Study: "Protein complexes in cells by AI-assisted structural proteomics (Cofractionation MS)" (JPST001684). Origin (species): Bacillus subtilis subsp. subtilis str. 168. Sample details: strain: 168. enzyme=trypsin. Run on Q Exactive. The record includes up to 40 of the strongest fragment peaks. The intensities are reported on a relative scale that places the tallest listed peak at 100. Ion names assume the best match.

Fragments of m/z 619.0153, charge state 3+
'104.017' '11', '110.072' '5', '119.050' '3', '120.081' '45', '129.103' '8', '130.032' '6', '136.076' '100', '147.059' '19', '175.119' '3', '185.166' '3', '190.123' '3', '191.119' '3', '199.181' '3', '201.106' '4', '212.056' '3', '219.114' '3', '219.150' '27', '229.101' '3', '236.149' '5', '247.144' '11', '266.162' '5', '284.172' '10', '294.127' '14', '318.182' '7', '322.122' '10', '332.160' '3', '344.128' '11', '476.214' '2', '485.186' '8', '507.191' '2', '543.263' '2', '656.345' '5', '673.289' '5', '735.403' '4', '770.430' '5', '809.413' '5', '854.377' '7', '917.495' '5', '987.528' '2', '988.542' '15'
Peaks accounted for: y1 +R (175.119), y7 (809.413), a2 (199.181), Y immonium (136.076)
Sequence: IIKPAPDTPLSAYELAR (0.30); or TTLDLANRNGLVQRQR (0.15)
More than one peptide fits the precursor and some of the fragments.